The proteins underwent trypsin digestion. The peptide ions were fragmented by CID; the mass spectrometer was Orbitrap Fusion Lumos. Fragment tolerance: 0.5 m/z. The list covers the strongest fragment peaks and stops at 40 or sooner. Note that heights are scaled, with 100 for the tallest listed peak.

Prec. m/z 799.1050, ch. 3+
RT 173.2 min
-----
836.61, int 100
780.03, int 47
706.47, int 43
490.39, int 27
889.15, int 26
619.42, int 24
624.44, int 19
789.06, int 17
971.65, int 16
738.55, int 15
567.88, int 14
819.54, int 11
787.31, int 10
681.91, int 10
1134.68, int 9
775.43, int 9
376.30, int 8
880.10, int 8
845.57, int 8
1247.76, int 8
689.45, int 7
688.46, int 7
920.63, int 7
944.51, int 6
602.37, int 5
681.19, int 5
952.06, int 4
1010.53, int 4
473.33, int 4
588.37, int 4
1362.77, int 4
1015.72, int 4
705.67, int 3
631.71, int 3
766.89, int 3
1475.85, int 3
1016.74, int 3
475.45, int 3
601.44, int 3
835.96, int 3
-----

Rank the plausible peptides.
[+229.1629]-TVTDEPVYIDLTLSENK[+229.1629]
Confidence in the match: 99%

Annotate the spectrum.
y1 at 376.30; y2 at 490.39; y3 at 619.42; y4 at 706.47; y5 at 819.54; y6 at 920.63; y9++ at 631.71; b5 at 775.43; b7 at 971.65; b8 at 1134.68; b8++ at 567.88; b9 at 1247.76; b9++ at 624.44; b10 at 1362.77; b10++ at 681.91; b11 at 1475.85; b11++ at 738.55; b12++ at 789.06; b13++ at 845.57; b14++ at 889.15; b16++ at 1010.53; y2-NH3 at 473.33; y3-H2O at 601.44; y3-NH3 at 602.37; y4-H2O at 688.46; y4-NH3 at 689.45; y7-H2O at 1015.72; b12-H2O++ at 780.03; b13-H2O++ at 836.61; b14-H2O++ at 880.10; b15-H2O++ at 944.51

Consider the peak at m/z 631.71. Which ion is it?
m/z 631.71 is due to y9++, that is, the last 9 residues (IDLTLSENK), charge 2+.

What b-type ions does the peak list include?
b5, b7, b8, b9, b10, b11, b12, b13, b14 and b16.

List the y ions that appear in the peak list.
y1, y2, y3, y4, y5, y6 and y9.